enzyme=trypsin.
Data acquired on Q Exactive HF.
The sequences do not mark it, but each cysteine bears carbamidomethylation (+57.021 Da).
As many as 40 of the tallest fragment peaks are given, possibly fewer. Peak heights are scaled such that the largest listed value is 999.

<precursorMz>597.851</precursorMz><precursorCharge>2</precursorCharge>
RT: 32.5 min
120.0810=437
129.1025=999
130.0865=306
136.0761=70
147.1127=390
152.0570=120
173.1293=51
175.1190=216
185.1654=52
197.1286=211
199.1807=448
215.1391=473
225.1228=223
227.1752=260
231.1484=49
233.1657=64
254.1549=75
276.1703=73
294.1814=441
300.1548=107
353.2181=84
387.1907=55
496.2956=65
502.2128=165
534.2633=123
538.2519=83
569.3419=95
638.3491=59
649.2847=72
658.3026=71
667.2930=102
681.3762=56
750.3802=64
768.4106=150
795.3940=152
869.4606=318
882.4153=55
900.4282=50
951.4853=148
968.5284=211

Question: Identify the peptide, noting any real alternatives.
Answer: LLVTSANHLAR 99%

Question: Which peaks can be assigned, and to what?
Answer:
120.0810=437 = n/a
129.1025=999 = n/a
130.0865=306 = n/a
136.0761=70 = n/a
147.1127=390 = n/a
152.0570=120 = n/a
173.1293=51 = n/a
175.1190=216 = y1
185.1654=52 = n/a
197.1286=211 = n/a
199.1807=448 = a2
215.1391=473 = n/a
225.1228=223 = n/a
227.1752=260 = b2
231.1484=49 = n/a
233.1657=64 = n/a
254.1549=75 = n/a
276.1703=73 = n/a
294.1814=441 = n/a
300.1548=107 = n/a
353.2181=84 = n/a
387.1907=55 = n/a
496.2956=65 = y4
502.2128=165 = n/a
534.2633=123 = n/a
538.2519=83 = n/a
569.3419=95 = n/a
638.3491=59 = n/a
649.2847=72 = n/a
658.3026=71 = n/a
667.2930=102 = n/a
681.3762=56 = y6
750.3802=64 = n/a
768.4106=150 = y7
795.3940=152 = n/a
869.4606=318 = y8
882.4153=55 = n/a
900.4282=50 = n/a
951.4853=148 = n/a
968.5284=211 = y9

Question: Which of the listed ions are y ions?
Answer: y1, y4, y6, y7, y8 and y9.

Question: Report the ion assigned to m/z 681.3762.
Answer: That's y6 at m/z 681.3762, in other words the last 6 residues (ANHLAR), charge 1+.

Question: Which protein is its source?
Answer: Membrane protein (PMI0723, B4ET35, Proteus mirabilis), residues 186 to 196.

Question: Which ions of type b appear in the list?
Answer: b2.